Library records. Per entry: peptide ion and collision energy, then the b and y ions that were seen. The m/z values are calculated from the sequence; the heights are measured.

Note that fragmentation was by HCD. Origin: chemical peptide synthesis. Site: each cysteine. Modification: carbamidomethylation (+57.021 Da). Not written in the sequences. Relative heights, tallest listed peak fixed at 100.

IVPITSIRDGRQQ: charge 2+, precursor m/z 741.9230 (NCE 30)
147.076 48 y1+
213.160 12 b2+
310.213 5 b3+
480.254 4 y8++
488.258 55 y4+
603.284 18 y5+
604.859 8 b11++
635.847 100 y11++
668.888 21 b12++
685.381 10 y12++
880.561 6 b8+
995.588 44 b9+
1270.686 5 y11+

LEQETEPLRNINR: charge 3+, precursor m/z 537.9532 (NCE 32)
175.119 8 y1+
243.134 19 b2+
289.162 1 y2+
336.699 1 y5++
371.193 2 b3+
402.246 1 y3+
441.767 35 y7++
500.235 1 b4+
506.288 9 y8++
516.289 3 y4+
556.812 33 y9++
621.333 35 y10++
685.363 100 y11++
719.370 2 b12++
749.884 41 y12++
882.527 1 y7+

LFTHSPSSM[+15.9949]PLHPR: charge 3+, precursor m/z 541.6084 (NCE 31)
175.119 6 y1+
205.119 4 y3++
261.160 8 b2+
272.172 26 y2+
310.187 21 y5++
342.179 1 b6++
362.207 1 b3+
383.705 4 y6++
409.231 30 y3+
427.221 2 y7++
429.211 1 b8++
470.737 3 y8++
499.266 3 b4+
502.729 3 b9++
519.263 14 y9++
522.315 9 y4+
562.779 12 y10++
586.298 12 b5+
619.367 100 y5+
631.309 7 y11++
676.327 2 b12++
681.833 9 y12++
755.367 3 y13++
766.403 2 y6+
770.383 4 b7+
853.435 3 y7+
857.415 8 b8+
940.467 5 y8+
1004.451 8 b9+
1037.520 9 y9+
1124.552 4 y10+
1214.587 1 b11+

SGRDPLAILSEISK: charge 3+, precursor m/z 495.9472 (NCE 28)
147.113 2 y1+
208.598 2 b4++
234.145 11 y2+
257.124 5 b5++
282.155 1 y5++
301.162 1 b3+
313.666 8 b6++
338.697 8 y6++
347.229 7 y3+
349.185 17 b7++
395.239 6 y7++
405.727 9 b8++
416.189 9 b4+
430.758 1 y8++
462.269 1 b9++
476.271 7 y4+
505.785 1 b10++
513.242 11 b5+
563.304 73 y5+
626.326 28 b6+
670.364 2 b13++
676.388 85 y6+
697.363 100 b7+
789.472 29 y7+
810.447 34 b8+
860.509 28 y8+
1139.605 1 b11+

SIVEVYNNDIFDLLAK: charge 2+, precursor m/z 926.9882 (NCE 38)
147.113 17 y1+
201.123 100 b2+
218.150 18 y2+
300.192 37 b3+
331.234 9 y3+
429.234 22 b4+
444.318 15 y4+
559.345 11 y5+
706.413 16 y6+
819.497 7 y7+
934.524 7 y8+
1048.567 8 y9+
1162.610 6 y10+
1325.674 10 y11+

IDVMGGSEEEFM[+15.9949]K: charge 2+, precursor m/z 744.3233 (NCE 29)
147.113 7 y1+
229.118 69 b2+
294.148 12 y2+
328.187 61 b3+
441.217 13 y3+
459.227 1 b4+
516.249 1 b5+
570.259 10 y4+
580.734 10 y10++
630.268 4 y11++
699.302 8 y5+
828.344 8 y6+
915.376 9 y7+
972.398 23 y8+
1029.419 100 y9+
1160.460 56 y10+
1259.528 12 y11+
1374.555 12 y12+

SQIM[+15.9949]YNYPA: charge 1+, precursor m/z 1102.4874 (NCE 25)
187.108 4 y2+
216.098 3 b2+
329.182 8 b3+
350.171 4 y3+
476.217 21 b4+
627.277 3 y5+
639.281 17 b5+
753.324 27 b6+
887.397 2 y7+
916.387 100 b7+
1013.440 3 b8+

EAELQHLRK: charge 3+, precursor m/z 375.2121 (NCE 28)
147.113 11 y1+
201.087 6 b2+
277.182 36 y4++
303.214 10 y2+
341.211 29 y5++
397.753 100 y6++
416.298 25 y3+
462.275 100 y7++
497.793 37 y8++
553.357 45 y4+
681.415 14 y5+

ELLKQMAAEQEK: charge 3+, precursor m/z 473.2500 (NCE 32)
147.113 9 y1+
243.134 6 b2+
276.155 14 y2+
302.650 3 y5++
338.169 1 y6++
356.218 1 b3+
404.214 15 y3+
531.766 14 y9++
533.257 32 y4+
588.308 7 y10++
604.294 100 y5+
612.372 7 b5+
675.331 50 y6+
743.412 3 b6+
806.371 13 y7+
934.430 9 y8+
1062.525 1 y9+

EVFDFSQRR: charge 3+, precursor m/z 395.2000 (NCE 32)
175.119 12 y1+
229.118 2 b2+
230.143 1 y3++
273.659 7 y4++
331.220 1 y2+
347.193 100 y5++
404.707 76 y6++
459.279 1 y3+
478.241 93 y7++
527.775 4 y8++
546.311 2 y4+
693.379 1 y5+
808.406 1 y6+

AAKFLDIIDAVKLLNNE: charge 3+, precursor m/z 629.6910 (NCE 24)
143.081 2 b2+
148.060 15 y1+
262.103 17 y2+
271.176 3 b3+
323.682 1 b6++
376.146 21 y3+
380.224 6 b7++
415.243 1 y7++
418.245 3 b4+
436.766 8 b8++
450.761 1 y8++
489.230 3 y4+
494.279 21 b9++
508.275 1 y9++
529.798 7 b10++
531.329 12 b5+
564.817 1 y10++
579.332 2 b11++
602.314 4 y5+
643.379 3 b12++
646.356 24 b6+
699.921 20 b13++
730.409 20 y6+
756.463 26 b14++
759.440 100 b7+
813.485 19 b15++
829.478 14 y7+
870.506 13 b16++
872.524 15 b8+
872.996 1 y15++
900.515 12 y8+
987.551 12 b9+
1015.542 34 y9+
1058.588 11 b10+
1128.626 2 y10+
1157.656 10 b11+
1285.751 1 b12+

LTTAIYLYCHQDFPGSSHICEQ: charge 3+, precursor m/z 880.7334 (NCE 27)
147.076 8 y1+
215.139 35 b2+
276.119 4 y2+
316.187 5 b3+
387.166 1 y6++
387.224 36 b4+
436.150 27 y3+
500.308 11 b5+
507.719 20 y9++
549.234 8 y4+
581.253 2 y10++
663.371 7 b6+
686.293 12 y5+
740.350 4 b12++
771.326 11 y13++
773.325 10 y6+
776.455 2 b7+
813.885 1 b13++
851.341 19 y14++
860.357 8 y7+
917.378 13 y8+
932.872 32 y15++
989.415 40 y16++
1014.431 100 y9+
1046.483 3 b18++
1070.946 94 y17++
1127.488 53 y18++
1161.499 21 y10+
1163.007 23 y19++
1213.531 46 y20++
1247.562 3 b21++
1264.054 10 y21++
1276.526 11 y11+
1404.585 5 y12+
1479.694 5 b12+
1541.644 7 y13+
1626.762 6 b13+
1701.674 3 y14+
1864.738 3 y15+

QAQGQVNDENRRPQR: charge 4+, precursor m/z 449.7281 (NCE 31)
175.119 4 y1+
200.103 9 b2+
319.178 17 y7+++
395.534 28 y9+++
428.557 24 y10+++
471.243 9 y11+++
478.263 11 y7++
490.250 100 y12+++
532.937 28 y13+++
556.616 10 y14+++
592.798 7 y9++
642.332 4 y10++